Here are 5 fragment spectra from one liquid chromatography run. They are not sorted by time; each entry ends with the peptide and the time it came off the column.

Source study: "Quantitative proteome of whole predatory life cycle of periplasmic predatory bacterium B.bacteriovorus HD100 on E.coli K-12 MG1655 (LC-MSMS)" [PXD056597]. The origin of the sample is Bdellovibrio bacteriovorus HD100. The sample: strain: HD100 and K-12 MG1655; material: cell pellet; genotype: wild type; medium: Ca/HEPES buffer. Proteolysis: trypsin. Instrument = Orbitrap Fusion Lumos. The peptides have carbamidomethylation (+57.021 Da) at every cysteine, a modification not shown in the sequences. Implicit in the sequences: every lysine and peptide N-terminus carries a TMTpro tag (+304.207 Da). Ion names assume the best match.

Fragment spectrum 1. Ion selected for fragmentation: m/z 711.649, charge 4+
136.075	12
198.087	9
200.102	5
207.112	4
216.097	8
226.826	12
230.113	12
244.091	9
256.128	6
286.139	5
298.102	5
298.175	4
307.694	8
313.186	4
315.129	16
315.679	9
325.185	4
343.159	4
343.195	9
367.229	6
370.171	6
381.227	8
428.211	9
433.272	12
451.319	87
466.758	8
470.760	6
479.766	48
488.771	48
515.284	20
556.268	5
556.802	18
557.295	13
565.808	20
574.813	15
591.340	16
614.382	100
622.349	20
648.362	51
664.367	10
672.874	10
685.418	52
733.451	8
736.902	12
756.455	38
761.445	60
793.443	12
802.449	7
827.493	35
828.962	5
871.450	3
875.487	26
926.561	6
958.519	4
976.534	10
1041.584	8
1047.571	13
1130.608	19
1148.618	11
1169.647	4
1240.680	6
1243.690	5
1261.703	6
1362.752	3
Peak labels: 614.382 y2, 451.319 y1, 761.445 b5, 685.418 y3, 648.362 b4, 756.455 y4, 827.493 y5, 875.487 b6, 1130.608 b9-H2O, 591.340 b3, 315.129 int AQD, 1047.571 b8, 136.075 Imm-Y, 433.272 b1, 230.113 int TQ, 1148.618 b9, 976.534 b7, 198.087 int NT-H2O, 244.091 int QD, 428.211 int IAQD, 343.195 int ITQ, 216.097 int NT, 307.694 y2^2+, 1041.584 y7, 733.451 a5, 1261.703 b10, 1240.680 y9, 926.561 y6, 200.102 int AQ, 1243.690 b10-H2O, 286.139 int DVA, 313.186 int QIA, 325.185 int ITQ-H2O, 343.159 int QDV, 1169.647 y8, 958.519 b7-H2O, 1362.752 b11
Rank 1: QGTGINTATITQIAQDVAAAYK
Probability correct: 99%
RT (min): 90.9

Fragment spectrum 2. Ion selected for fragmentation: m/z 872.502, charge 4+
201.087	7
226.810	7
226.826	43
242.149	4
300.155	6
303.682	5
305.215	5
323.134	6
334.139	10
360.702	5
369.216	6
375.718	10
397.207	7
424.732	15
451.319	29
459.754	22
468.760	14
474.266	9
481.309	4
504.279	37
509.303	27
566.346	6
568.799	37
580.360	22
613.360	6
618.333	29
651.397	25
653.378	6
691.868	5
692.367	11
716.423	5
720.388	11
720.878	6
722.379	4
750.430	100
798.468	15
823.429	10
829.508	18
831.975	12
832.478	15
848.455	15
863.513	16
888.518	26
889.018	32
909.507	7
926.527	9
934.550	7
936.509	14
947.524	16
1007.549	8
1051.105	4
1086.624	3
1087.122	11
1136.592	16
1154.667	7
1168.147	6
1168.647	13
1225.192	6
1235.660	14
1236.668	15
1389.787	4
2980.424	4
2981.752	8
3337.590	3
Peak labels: 889.018 b11^2+ M+1, 451.319 y1, 509.303 b2, 888.518 b11^2+, 651.397 y3, 580.360 y2, 829.508 int PADKI, 947.524 b6, 798.468 y4, 848.455 b5, 832.478 b10^2+ M+1, 1168.647 b16^2+ M+1, 831.975 b10^2+, 926.527 y5, 397.207 int PVEA, 1168.147 b16^2+, 300.155 int VEA, 716.423 int PADK, 305.215 whole tag, 481.309 a2, 1051.105 b14^2+, 1086.624 b15^2+
Rank 1: GFPNQVPADKIPVEAYILQFAEK
Probability correct: 99%
Likely co-fragmented peptide: MTQGTLAEVFGELALPSDK, charge 3, m/z 872.48; its peaks: 566.346 y2, 653.378 y3, 722.379 b4, 750.430 y4, 823.429 b5, 863.513 y5, 934.550 y6, 936.509 b6, 1007.549 b7, 1136.592 b8, 1235.660 b9
RT (min): 91.9

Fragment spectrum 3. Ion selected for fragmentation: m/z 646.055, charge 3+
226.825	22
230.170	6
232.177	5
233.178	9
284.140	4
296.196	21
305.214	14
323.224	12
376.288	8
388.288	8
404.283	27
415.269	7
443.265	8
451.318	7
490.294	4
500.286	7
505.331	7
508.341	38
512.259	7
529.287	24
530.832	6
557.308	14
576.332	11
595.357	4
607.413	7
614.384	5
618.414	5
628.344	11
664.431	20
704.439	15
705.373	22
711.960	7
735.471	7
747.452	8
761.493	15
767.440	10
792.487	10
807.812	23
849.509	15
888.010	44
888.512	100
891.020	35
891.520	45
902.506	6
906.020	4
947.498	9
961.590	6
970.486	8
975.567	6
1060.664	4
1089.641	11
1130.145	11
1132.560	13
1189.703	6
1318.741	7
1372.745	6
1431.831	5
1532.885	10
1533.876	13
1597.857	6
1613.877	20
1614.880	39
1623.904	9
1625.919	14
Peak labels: 404.283 b1, 529.287 y4, 704.439 b7^2+, 305.214 whole tag, 1533.876 y10 M+1, 1532.885 y10, 376.288 a1, 747.452 b4, 512.259 y4-NH3, 1318.741 y8, 505.331 b2, 1189.703 y7, 530.832 y6^2+, 975.567 b6, 961.590 y5, 1431.831 y9, 618.414 b3, 595.357 y7^2+, 1060.664 y6
Rank 1: VTLEEVKPWAR
Probability correct: 99%
RT (min): 70.8

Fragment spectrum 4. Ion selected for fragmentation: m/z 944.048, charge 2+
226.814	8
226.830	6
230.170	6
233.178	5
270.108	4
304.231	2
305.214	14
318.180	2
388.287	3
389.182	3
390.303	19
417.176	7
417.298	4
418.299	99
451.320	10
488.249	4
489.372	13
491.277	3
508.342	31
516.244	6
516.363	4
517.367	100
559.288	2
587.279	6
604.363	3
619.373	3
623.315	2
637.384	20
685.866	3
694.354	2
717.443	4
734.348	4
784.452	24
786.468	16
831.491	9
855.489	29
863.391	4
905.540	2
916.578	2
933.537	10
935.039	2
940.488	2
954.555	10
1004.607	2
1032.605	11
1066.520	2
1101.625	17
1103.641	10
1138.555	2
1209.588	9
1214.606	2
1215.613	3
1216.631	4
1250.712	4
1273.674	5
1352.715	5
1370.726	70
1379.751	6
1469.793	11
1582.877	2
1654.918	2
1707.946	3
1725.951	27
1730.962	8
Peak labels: 517.367 b2, 418.299 b1, 1370.726 y10, 508.342 y2, 855.489 y5, 784.452 y4, 637.384 y3, 390.303 a1, 1101.625 y7, 786.468 b5, 305.214 whole tag, 489.372 a2, 1032.605 b7, 1469.793 y11, 1103.641 b8, 451.320 y1, 954.555 y6, 933.537 b6, 417.176 int PGDF, 516.244 int PGDFV, 1379.751 b10, 587.279 int PGDFVA, 1273.674 y9, 1352.715 y10-H2O, 1250.712 b9, 270.108 int PGD, 619.373 y3-H2O, 685.866 y10^2+, 935.039 p-H2O^2+, 1004.607 a7, 905.540 a6, 318.180 int FVA
Rank 1: LVPGDFVAFEGK
Probability correct: 99%
RT (min): 85.8

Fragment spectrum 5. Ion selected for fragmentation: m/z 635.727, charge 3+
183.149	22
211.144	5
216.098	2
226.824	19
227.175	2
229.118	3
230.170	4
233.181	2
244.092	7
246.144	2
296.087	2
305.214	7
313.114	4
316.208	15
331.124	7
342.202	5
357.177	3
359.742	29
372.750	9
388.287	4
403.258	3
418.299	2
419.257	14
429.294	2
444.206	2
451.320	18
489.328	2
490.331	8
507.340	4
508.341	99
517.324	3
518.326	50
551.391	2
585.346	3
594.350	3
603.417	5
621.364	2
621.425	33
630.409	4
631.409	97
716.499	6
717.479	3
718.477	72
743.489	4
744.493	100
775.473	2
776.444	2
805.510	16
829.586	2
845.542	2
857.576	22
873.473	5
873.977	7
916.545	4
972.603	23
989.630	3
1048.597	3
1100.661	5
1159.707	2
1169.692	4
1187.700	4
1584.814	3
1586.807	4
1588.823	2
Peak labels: 744.493 b4, 508.341 y2, 631.409 b3, 718.477 y4, 518.326 b2, 621.425 y3, 359.742 y4^2+, 972.603 b6, 857.576 b5, 183.149 int PI-CO, 451.320 y1, 805.510 y5, 419.257 b1, 490.331 a2, 305.214 whole tag, 331.124 int DQS, 244.092 int DQ, 716.499 a4, 1100.661 b7, 603.417 a3, 211.144 int PI, 342.202 int LID, 1169.692 b8-H2O, 1187.700 b8, 916.545 y6-NH3, 313.114 int DQS-H2O, 1048.597 y7, 357.177 int IDQ, 403.258 y5^2+, 229.118 int ID, 227.175 int LL, 216.098 int QS, 444.206 int IDQS, 1159.707 a8, 829.586 a5
Rank 1: NVLLIDQSPIGK
Probability correct: 99%
RT (min): 78.8